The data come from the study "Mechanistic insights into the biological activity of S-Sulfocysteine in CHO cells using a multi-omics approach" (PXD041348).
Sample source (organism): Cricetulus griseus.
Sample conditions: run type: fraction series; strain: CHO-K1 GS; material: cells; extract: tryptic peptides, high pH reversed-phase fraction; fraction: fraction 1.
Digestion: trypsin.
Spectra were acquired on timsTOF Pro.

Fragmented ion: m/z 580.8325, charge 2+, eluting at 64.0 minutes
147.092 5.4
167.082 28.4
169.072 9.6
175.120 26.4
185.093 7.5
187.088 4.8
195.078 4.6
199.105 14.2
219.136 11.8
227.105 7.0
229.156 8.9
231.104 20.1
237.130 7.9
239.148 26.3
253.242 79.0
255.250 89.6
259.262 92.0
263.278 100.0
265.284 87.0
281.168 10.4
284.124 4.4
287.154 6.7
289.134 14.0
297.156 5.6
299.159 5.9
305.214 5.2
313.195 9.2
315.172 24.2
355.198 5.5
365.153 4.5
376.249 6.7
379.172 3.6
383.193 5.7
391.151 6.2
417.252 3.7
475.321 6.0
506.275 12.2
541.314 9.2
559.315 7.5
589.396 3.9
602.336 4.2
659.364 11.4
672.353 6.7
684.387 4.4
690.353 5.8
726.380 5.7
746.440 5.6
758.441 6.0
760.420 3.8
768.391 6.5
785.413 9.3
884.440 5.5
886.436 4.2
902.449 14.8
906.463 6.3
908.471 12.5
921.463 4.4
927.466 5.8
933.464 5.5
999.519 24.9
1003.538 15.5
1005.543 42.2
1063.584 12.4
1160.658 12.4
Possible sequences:
  (+304.21)-APEGVIDR [tentative, 45%]
Precursor neutral mass: 1159.650 Da
Identified fragments:
- y1+, 175.120
- whole tag, 305.214
- b1+, 376.249
- y5-H2O+, 541.314
- y5+, 559.315
- b3+, 602.336
- b4+, 659.364
- b5+, 758.441
- y7-NH3+, 768.391
- y7+, 785.413
- p+, 1160.658